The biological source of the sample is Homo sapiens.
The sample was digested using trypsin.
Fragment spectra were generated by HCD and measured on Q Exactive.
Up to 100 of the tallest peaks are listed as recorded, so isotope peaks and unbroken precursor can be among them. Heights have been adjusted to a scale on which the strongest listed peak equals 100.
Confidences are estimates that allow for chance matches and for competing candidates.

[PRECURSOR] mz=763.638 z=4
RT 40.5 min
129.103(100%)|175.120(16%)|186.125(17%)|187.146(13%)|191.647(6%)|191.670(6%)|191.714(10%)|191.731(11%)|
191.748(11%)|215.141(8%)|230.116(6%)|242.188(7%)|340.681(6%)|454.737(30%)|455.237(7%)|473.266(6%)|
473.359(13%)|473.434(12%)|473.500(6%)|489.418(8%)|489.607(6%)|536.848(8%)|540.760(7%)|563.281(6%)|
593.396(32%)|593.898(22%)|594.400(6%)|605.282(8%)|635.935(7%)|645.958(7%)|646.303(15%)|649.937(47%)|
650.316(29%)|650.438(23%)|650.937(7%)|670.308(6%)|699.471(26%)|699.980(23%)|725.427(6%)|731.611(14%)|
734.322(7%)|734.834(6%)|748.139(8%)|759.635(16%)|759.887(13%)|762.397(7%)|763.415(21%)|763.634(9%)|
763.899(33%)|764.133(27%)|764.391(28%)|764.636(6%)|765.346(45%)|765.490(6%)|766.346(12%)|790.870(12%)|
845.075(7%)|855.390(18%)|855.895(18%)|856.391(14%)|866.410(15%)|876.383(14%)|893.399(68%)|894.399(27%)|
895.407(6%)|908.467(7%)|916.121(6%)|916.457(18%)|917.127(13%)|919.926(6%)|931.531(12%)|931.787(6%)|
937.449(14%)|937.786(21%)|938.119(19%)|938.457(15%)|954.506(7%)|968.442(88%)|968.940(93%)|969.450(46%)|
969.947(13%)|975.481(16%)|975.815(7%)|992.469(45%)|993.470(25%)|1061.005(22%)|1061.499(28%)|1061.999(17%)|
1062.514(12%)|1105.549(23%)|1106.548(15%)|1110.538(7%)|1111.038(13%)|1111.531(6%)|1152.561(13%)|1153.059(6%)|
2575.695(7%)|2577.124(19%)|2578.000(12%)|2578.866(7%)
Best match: KLTLTQM(ox)VGKPEELEEEGDVEEGYRR
How sure: 99%
Bonds covered: 13 of 25 | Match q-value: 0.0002 | Source protein: DNA repair endonuclease XPF (ERCC4, Q92889) | Protein's organism: Homo sapiens | Order taken from the database: T3-M7, G9-K10, P11-E12, G18-D19, V20-E21, E22-R25
Interpreted peaks: 175.120 y1, 242.188 b2, 340.681 y5 2+, 454.737 y7 2+, 455.237 y7 2+ isotope, 540.760 y9 2+, 605.282 y10 2+, 645.958 y16 3+, 731.611 y25 4+, 734.322 y12 2+, 763.634 parent 4+, 790.870 y13 2+, 855.390 y14 2+, 855.895 y14 2+ isotope, 856.391 y14 2+ 2nd isotope, 908.467 y7, 931.531 b8, 937.449 y24 3+, 937.786 y24 3+ isotope, 938.119 y24 3+ 2nd isotope, 938.457 y24 3+ 3rd isotope, 968.442 y16 2+, 968.940 y16 2+ isotope, 969.450 y16 2+ 2nd isotope, 969.947 y16 2+ 3rd isotope, 1061.005 y18 2+, 1061.499 y18 2+ isotope, 1061.999 y18 2+ 2nd isotope, 1110.538 y19 2+, 1111.038 y19 2+ isotope, 1111.531 y19 2+ 2nd isotope
Probably co-isolated: KKKPPVSPPLLLVQDSETTGR (3+), giving 563.281 y5, 650.316 y6, 765.346 y7, 893.399 y8, 992.469 y9